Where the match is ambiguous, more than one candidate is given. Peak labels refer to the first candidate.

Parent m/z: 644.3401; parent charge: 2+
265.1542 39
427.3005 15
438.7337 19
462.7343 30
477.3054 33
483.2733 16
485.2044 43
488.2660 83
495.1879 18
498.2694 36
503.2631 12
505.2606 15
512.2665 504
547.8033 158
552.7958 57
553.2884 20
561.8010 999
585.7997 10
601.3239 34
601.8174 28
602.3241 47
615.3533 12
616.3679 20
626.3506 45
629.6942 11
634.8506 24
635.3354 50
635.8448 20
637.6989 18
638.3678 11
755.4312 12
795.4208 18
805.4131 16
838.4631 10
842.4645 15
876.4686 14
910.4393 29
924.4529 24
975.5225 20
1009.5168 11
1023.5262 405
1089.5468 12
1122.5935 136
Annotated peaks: 265.1542 -> y2 +VF; 805.4131 -> y7; 1089.5468 -> y9 +FH; 483.2733 -> b4; 795.4208 -> b7 +PSQ; 910.4393 -> b8 +D; 1023.5262 -> b9 +L; 512.2665 -> b9^2; 1122.5935 -> b10 +V; 561.8010 -> b10^2; 924.4529 -> y8-H2O; 462.7343 -> y8-H2O^2; 585.7997 -> y10-H2O^2; 503.2631 -> b9-H2O^2; 552.7958 -> b10-H2O^2; 553.2884 -> b10-NH3^2; 635.3354 -> prec-H2O^2
Assignment: VVFHPSQDLVF, probability 0.99
Elemental formula: C62H90N14O16
Theoretical neutral mass: 1286.6659 Da
Mass error: -0.2 ppm
Share of listed intensity explained: 76%
Bond coverage: 6 of 10
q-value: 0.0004
Source protein: Pre-mRNA-processing factor 19 (PRPF19, Q9UMS4)
Residues: 270-280
Organism: Homo sapiens
Observed mass: 1286.666 Da

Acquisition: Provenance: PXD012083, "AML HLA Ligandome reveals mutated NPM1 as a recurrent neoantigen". Sample from Homo sapiens. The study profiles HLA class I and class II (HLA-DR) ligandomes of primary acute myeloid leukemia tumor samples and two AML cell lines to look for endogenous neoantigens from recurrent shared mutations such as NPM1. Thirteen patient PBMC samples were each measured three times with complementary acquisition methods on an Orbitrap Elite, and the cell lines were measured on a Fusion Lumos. No protease step here; the peptides were measured undigested. How were the ions fragmented? By CID.